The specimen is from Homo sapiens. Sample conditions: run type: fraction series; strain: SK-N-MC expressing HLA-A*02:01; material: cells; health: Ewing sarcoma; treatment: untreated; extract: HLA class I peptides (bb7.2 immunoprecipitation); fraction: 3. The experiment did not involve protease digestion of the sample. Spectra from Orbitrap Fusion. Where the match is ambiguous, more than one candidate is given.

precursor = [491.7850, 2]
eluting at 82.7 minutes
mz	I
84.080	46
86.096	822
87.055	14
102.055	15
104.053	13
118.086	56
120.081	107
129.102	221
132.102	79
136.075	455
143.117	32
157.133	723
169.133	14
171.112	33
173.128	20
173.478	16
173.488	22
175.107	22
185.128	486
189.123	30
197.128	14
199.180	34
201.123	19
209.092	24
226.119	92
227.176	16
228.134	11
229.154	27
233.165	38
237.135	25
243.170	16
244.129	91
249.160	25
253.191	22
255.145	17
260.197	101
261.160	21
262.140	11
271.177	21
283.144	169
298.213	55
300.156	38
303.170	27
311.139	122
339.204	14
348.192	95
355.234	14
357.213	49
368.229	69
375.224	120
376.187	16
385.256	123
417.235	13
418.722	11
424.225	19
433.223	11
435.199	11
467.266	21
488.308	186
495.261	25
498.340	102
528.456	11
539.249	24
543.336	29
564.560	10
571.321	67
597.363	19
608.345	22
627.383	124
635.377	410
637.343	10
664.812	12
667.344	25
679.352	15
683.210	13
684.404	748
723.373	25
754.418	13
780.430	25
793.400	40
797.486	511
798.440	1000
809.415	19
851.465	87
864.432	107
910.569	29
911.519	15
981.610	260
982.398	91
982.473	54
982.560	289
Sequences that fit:
  ALYFIDKL (prob. 0.99)
PTMs: none | Chemical formula: C49H75N9O12 | Calculated monoisotopic mass: 981.5535 Da | Explained intensity: 62% | Bonds covered: 7 of 7 | Neutral mass: 981.555 Da | Stretches of unproven order: none
Peaks accounted for:
132.102 y1
260.197 y2
375.224 y3
488.308 y4
635.377 y5
798.440 y6
911.519 y7
185.128 b2
348.192 b3
495.261 b4
608.345 b5
723.373 b6
851.465 b7
243.170 y2-NH3
357.213 y3-H2O
780.430 y6-H2O
417.235 b7-H2O++
157.133 a2
467.266 a4
982.560 precursor
233.165 int FI-CO
244.129 int DK
261.160 int FI
283.144 int YF-CO
311.139 int YF
376.187 int FID
424.225 int LYF
539.249 int YFID
84.080 K-NH3 immonium
86.096 L/I immonium
120.081 F immonium
136.075 Y immonium